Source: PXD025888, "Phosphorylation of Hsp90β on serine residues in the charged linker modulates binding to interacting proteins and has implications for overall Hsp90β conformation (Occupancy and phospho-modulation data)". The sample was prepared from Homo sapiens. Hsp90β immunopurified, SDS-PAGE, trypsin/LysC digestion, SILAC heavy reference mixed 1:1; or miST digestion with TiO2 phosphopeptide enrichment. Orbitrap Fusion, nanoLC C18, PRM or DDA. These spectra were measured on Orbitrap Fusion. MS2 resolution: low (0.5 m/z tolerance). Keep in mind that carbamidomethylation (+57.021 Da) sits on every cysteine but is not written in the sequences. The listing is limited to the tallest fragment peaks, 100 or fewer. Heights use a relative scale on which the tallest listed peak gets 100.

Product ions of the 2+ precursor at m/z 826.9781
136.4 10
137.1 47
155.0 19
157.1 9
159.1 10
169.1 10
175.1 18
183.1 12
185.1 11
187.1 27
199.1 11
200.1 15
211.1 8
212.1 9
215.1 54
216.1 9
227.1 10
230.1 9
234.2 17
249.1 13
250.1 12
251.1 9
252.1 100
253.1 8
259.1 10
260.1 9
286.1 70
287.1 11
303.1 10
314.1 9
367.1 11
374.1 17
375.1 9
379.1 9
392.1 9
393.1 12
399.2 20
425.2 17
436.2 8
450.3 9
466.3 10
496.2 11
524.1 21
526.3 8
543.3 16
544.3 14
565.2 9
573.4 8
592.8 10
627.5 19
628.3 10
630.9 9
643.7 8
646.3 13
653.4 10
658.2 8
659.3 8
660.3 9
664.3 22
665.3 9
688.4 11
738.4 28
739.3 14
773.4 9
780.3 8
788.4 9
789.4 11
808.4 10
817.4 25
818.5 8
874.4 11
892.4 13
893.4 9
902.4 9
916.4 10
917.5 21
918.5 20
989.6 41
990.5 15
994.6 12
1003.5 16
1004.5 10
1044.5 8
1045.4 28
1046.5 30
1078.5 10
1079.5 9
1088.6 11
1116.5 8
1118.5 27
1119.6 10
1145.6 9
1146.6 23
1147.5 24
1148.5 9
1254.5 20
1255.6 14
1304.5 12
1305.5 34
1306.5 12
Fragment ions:
mz,ion
137.1,y1-H2O
155.0,y1
215.1,b2
252.1,y2
286.1,b3
367.1,y3
399.2,b4
466.3,y4
565.2,y5
646.3,b6-H2O
664.3,b6
665.3,b6+i
874.4,b8
892.4,y8
893.4,y8+i
989.6,y9
990.5,y9+i
1088.6,b10
1118.5,y10
1119.6,y10+i
1254.5,y11
1255.6,y11+i
Plausible peptides:
#1 DVAIK[+8.0142]EPLVDVVDPK[+8.0142] (confidence 99%)
PTMs: a heavy SILAC label on K5 and a heavy SILAC label on K15
Mass error: +3.0 ppm
Intensity explained: 36%
Neutral mass: 1651.942 Da
Order taken from the database: D1-V2, V9-D10